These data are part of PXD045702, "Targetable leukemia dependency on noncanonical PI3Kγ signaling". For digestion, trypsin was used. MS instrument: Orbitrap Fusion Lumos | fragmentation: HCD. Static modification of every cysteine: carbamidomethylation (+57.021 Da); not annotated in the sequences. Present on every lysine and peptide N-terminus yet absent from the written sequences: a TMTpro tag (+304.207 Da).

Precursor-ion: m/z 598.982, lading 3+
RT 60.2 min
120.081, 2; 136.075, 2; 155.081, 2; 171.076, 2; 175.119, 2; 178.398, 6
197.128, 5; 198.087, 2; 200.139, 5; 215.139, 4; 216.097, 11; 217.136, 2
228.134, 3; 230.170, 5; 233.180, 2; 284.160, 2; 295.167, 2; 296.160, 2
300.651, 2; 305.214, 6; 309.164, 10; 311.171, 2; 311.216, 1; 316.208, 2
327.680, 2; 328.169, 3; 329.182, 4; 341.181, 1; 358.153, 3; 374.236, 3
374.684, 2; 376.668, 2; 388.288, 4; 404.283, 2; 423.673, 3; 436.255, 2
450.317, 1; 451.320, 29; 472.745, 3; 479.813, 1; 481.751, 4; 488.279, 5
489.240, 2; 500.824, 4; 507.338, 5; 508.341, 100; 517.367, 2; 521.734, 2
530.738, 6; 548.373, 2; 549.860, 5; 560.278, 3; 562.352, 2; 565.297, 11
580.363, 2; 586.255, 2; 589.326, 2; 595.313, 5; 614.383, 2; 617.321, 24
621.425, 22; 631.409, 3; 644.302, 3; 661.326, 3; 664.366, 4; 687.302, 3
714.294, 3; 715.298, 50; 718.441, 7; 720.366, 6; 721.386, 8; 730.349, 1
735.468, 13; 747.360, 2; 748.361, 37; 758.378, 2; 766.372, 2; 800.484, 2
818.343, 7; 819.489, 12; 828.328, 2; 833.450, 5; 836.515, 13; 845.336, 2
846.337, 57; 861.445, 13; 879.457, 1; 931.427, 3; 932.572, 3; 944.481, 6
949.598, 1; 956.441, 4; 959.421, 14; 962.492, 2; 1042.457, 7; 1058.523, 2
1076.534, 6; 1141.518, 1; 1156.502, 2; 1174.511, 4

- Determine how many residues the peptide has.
  It has 10 residues.

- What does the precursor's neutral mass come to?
  Take the m/z, subtract 1.00728, multiply what remains by 3, and you get 1793.924 Da.

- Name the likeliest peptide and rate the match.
  S(+79.97)NEMITNLGK - 99%

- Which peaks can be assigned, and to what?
  197.128: IT-H2O internal
198.087: TN-H2O internal
200.139: NL-CO internal
215.139: IT internal
216.097: TN internal
228.134: NL internal
305.214: cleaved tag
311.171: ITN-H2O internal
311.216: y3++
329.182: ITN internal
451.320: y1
488.279: b2-H3PO4
508.341: y2
586.255: b2
617.321: b3-H3PO4
621.425: y3
687.302: a3
715.298: b3
718.441: y4-NH3
735.468: y4
748.361: b4-H3PO4
818.343: a4
819.489: y5-NH3
828.328: b4-H2O
836.515: y5
846.337: b4
861.445: b5-H3PO4
931.427: a5
932.572: y6-NH3
949.598: y6
959.421: b5
962.492: b6-H3PO4
1042.457: b6-H2O
1076.534: b7-H3PO4
1156.502: b7-H2O
1174.511: b7

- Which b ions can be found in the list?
  b2, b3, b4, b5 and b7.

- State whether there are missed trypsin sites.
  Count: 0.

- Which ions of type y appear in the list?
  y1, y2, y3, y4, y5 and y6.

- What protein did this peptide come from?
  tRNA (guanine(27)-N(2))-dimethyltransferase (TRMT1L, Q7Z2T5), residues 612 to 621.